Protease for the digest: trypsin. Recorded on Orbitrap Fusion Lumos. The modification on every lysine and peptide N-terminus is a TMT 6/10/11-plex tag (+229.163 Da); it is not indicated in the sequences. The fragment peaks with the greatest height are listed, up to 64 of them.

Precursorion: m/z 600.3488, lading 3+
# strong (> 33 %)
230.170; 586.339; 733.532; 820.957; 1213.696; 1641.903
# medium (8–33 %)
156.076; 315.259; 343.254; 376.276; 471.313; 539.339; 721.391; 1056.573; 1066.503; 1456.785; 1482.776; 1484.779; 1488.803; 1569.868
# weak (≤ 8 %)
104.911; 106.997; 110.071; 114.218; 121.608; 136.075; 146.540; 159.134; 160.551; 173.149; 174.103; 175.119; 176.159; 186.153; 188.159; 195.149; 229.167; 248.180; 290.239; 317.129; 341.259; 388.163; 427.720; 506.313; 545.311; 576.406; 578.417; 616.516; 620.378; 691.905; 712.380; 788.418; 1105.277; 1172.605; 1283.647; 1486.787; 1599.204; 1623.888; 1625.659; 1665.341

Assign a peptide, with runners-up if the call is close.
IQDW(ox)YDKK 90%

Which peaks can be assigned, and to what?
136.075 [imm(Y)], 230.170 [cleaved tag], 315.259 [a1], 343.254 [b1], 376.276 [y1], 471.313 [b2], 506.313 [y4^2], 586.339 [b3], 712.380 [b7^2], 733.532 [y2], 788.418 [b4], 1066.503 [b6], 1213.696 [y5], 1456.785 [y7]

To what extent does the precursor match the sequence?
theoretical_mz=600.3484; error=+0.7 ppm.

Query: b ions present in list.
b1, b2, b3, b4, b6 and b7.

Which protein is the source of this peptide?
Keratin, type I cytoskeletal 9 (KRT9, P35527, Homo sapiens), residues 185 to 192.

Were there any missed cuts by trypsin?
Uncut after K7; total 1.